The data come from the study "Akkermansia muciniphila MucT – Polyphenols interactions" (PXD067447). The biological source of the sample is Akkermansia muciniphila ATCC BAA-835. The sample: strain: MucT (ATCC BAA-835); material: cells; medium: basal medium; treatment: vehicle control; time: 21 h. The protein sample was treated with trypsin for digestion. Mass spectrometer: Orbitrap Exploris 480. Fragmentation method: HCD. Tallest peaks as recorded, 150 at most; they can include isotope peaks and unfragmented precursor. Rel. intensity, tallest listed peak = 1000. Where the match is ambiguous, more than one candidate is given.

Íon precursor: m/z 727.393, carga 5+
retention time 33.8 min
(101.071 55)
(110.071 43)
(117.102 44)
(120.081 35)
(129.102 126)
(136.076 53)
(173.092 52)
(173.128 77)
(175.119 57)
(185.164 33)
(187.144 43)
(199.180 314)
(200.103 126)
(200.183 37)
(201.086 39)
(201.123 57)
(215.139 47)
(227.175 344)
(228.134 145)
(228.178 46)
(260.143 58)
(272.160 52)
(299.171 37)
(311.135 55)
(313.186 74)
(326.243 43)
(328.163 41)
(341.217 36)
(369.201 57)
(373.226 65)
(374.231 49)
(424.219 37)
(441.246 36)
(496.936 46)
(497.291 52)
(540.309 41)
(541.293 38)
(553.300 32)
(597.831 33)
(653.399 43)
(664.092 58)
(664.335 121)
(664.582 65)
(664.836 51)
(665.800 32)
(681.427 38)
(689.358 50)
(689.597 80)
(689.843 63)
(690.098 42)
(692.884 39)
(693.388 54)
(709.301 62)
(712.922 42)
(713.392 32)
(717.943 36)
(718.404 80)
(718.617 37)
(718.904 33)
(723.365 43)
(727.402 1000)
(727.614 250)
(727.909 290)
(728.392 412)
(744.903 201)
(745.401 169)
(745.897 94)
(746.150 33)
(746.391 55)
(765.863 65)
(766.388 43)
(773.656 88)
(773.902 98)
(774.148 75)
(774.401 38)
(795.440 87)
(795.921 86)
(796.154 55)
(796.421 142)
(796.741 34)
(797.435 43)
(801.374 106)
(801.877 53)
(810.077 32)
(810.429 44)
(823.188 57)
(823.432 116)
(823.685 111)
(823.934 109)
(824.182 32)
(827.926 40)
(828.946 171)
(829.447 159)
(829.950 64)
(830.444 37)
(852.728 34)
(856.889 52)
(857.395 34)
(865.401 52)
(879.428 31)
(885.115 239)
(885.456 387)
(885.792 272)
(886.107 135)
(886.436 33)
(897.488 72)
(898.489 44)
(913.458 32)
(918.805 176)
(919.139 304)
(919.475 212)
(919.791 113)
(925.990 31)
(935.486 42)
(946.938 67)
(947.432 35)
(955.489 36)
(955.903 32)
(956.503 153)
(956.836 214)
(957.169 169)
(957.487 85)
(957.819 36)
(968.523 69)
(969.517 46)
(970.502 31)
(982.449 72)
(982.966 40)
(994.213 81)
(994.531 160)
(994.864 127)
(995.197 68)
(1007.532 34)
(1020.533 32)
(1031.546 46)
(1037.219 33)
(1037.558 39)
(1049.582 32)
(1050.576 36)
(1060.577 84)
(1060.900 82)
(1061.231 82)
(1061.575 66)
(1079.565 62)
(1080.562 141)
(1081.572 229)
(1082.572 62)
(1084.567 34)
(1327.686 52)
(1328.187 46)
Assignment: LLVQAQIITPEMKETSGHPAPFYLASEALKGHR
P(correct): 0.90
Cleavages seen: 16 of 32; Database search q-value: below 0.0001; Source protein: HNH Cas9-type domain-containing protein (Amuc_2010, B2UP49); Residues: 74-106; Taxon: Akkermansia muciniphila; Order taken from the database: Q4-Q6, P10-K13, E14-S16, G17-H18, P19-A20, P21-L24, S26-E27, A28-L29, G31-H32
Fragment annotation: y24+++ M+1 = 885.456 | b2+ = 227.175 | a2+ = 199.180 | y25+++ M+1 = 919.139 | y24+++ M+2 = 885.792 | y24+++ = 885.115 | y26+++ M+1 = 956.836 | y25+++ M+2 = 919.475 | y13++ = 744.903 | y25+++ = 918.805 | y15++ = 828.946 | y13++ M+1 = 745.401 | y26+++ M+2 = 957.169 | y15++ M+1 = 829.447 | y26+++ = 956.503 | y13++ M+2 = 745.897 | internal AQI = 313.186 | y8+ = 897.488 | y9+ = 968.523 | y15++ M+2 = 829.950 | y3+ = 369.201 | y1+ = 175.119 | imm Q = 101.071 | imm Y = 136.076 | y4+ = 497.291 | internal LAS = 272.160 | y13+++ = 496.936 | b2+ M+1 = 228.178 | y8+ M+1 = 898.489 | imm H = 110.071 | b3+ = 326.243 | b6+ = 653.399 | y20+++ = 723.365 | internal QAQ = 328.163 | y6+ = 681.427 | a2+ M+1 = 200.183 | internal VQA = 299.171 | y6++ = 341.217 | internal QAQI = 441.246 | imm F = 120.081 | y20++ = 1084.567 | y17++ = 925.990